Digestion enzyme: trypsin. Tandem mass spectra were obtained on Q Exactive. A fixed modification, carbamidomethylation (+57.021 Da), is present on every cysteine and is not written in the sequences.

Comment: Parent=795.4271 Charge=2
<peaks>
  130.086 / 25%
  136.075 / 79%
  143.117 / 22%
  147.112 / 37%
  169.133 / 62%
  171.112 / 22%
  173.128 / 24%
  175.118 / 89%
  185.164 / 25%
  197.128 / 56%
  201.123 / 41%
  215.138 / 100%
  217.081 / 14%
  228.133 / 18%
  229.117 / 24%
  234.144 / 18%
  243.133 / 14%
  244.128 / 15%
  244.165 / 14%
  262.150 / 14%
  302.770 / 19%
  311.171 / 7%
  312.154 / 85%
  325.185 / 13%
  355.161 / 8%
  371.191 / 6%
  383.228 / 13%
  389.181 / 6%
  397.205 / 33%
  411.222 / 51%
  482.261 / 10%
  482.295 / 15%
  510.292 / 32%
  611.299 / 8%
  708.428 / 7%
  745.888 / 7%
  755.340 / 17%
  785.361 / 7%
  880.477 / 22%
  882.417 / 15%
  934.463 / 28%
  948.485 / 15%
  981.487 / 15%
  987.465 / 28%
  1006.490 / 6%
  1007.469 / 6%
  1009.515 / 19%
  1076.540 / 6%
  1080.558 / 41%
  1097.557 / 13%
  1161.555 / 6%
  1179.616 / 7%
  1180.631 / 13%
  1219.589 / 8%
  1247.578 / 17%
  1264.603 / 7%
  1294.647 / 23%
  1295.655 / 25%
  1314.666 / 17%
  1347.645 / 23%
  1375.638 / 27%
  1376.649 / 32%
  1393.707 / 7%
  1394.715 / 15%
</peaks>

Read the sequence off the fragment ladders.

Precursor record: m/z 795.4271 | charge 2+ | neutral mass 1588.840 Da.

y series, reading in from the C-terminus, initial value water plus a proton (19.018):
y1 147.112: +128.094 = K
y2 234.144: +87.032 = S
y3 397.205: +163.061 = Y
y? 708.428: +311.223 = a gap, not read here
y? 880.477: +172.049 = a gap that fits D + G (order open)
y? 1009.515: +129.038 = E
y? 1179.616: +170.101 = a gap that fits A + V, or G + L/I (order open)
y? 1294.647: +115.031 = D
y? 1393.707: +99.060 = V
Last y ion to whole peptide (MH+): 196.14 = a gap that fits P + V (order open)

b series (read from the N-terminus; start 1.007, a proton):
b2 197.128: +196.121 = a gap that fits P + V (order open)
b4 411.222: +214.094 = a gap that fits D + V (order open)
b5 510.292: +99.070 = V
b? 882.417: +372.125 = a gap, not read here
b? 981.487: +99.070 = V
b? 1080.558: +99.071 = V

b 510.292 plus y 1009.515 differs from the neutral mass plus two protons by 71.05 = A
b 1080.558 plus y 397.205 differs from the neutral mass plus two protons by 113.09 = L/I

Together the steps give [196.121]VDVAE[172.049]VVLYSK, with each open stretch written as its mass. Each L may be isoleucine.

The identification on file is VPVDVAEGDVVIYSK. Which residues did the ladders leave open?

Gap 196.121 -> VP (196.121)
Gap 172.049 -> GD (172.048)
Calculated mass 1588.835 Da; observed 1588.840 Da.

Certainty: 99%
Interpreted peaks:
312.154: int(PVD)
136.075: imm. Y
169.133: a2
197.128: b2
411.222: b4
1080.558: b11
147.112: y1
397.205: y3
510.292: b5
1295.655: y12 13C
130.086: y1-NH3
1294.647: y12
880.477: y8
1009.515: y9
234.144: y2
482.295: a5
882.417: b9
981.487: b10
383.228: a4
482.261: int(PVDVA)
611.299: int(PVDVAE)
708.428: y6
745.888: y14^2+
1179.616: y11
1393.707: y13
371.191: int(GDVV)